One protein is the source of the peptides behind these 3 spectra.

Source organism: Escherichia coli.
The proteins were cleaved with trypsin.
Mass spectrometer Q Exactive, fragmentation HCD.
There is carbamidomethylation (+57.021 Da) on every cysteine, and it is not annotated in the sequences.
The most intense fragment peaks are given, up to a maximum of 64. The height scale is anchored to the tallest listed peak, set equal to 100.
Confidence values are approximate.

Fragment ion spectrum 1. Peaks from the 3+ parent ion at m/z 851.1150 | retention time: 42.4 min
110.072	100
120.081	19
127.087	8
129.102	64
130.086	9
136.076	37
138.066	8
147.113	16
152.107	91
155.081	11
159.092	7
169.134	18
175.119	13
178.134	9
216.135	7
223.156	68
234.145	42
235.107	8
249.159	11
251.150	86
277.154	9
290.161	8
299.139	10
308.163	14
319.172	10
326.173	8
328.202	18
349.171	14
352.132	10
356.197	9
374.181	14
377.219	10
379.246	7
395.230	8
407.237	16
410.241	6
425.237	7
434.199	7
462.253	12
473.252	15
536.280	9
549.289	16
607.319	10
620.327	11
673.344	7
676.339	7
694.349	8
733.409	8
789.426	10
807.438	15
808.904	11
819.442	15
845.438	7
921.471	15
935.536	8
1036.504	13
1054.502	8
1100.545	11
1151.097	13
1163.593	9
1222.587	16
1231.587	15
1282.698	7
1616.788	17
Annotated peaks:
mz,ion
110.072,imm H
129.102,y(1)-H2O
130.086,y(1)-NH3
147.113,y(1)
159.092,imm W
216.135,y(2)-H2O
223.156,a(2)
234.145,y(2)
251.150,b(2)
290.161,b(3)-H2O
349.171,y(3)
377.219,int PTK[Crotonyl]-H2O
379.246,a(4)
395.230,int PTK[Crotonyl]
407.237,b(4)
462.253,y(4)
536.280,b(5)
549.289,y(5)
607.319,b(6)
620.327,y(6)
676.339,b(7)-H2O
694.349,b(7)
733.409,y(7)
789.426,b(8)-H2O
807.438,b(8)
808.904,y(14) 2+
845.438,precursor-NH3 3+
921.471,y(9)
935.536,b(9)
1036.504,y(10)
1151.097,y(21) 2+
1222.587,y(11)
1616.788,y(14)
Candidate: HLGVEASLKPTK[Crotonyl]WDGMLASLDSK (prob. 99%)

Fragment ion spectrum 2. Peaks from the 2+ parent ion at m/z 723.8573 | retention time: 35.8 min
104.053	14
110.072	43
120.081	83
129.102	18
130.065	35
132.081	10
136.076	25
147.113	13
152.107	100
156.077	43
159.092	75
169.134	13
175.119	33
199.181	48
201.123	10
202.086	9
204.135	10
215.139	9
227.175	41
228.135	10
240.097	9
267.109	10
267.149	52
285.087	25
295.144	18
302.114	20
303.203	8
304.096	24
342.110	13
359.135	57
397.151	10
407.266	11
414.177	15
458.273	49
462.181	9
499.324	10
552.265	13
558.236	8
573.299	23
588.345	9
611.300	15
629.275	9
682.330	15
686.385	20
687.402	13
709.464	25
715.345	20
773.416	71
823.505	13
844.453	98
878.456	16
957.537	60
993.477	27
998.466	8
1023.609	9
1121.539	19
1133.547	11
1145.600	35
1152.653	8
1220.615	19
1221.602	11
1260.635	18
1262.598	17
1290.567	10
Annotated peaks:
mz,ion
104.053,imm M
159.092,imm W
175.119,y(1)
302.114,b(2)
304.096,int DGM
359.135,b(3)
458.273,y(3)
573.299,y(4)
686.385,y(5)
715.345,precursor-NH3 2+
773.416,y(6)
844.453,y(7)
957.537,y(8)
1145.600,y(10)
1260.635,y(11)
Candidate: WDGMLASLDSK[Crotonyl]R (prob. 99%)

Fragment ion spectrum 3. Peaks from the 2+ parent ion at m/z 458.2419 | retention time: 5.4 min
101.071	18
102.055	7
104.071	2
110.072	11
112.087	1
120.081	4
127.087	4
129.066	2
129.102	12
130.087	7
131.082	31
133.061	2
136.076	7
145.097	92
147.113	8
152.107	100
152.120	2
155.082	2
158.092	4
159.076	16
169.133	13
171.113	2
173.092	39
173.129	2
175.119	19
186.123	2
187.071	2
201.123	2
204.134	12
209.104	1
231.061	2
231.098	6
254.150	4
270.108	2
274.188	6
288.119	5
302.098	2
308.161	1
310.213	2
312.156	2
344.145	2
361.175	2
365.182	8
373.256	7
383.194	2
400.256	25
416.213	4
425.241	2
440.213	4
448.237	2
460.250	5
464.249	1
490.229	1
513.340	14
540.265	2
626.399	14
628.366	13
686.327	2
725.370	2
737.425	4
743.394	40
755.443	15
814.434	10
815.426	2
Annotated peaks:
mz,ion
129.102,y(1)-H2O
130.087,y(1)-NH3
145.097,a(2)
147.113,y(1)
155.082,b(2)-H2O
159.076,int AD-CO
173.092,b(2)
186.123,y(2)-H2O
187.071,int AD
204.134,y(2)
231.061,int DD
254.150,int K[Crotonyl]G
270.108,b(3)-H2O
288.119,b(3)
302.098,int ADD
310.213,int LK[Crotonyl]
344.145,int DDL
400.256,y(3)
425.241,int DLK[Crotonyl]
513.340,y(4)
540.265,int DDLK[Crotonyl]
628.366,y(5)
743.394,y(6)
814.434,y(7)
Candidate: TADDLK[Crotonyl]GK (prob. 99%)

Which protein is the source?
L-cystine-binding protein TcyJ (tcyJ, P0AEM9).

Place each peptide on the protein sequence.
HLGVEASLKPTKWDGMLASLDSK (77-99), WDGMLASLDSKR (89-100), TADDLKGK (143-150).

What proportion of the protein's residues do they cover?
In residues: 32 of 266, or 12%.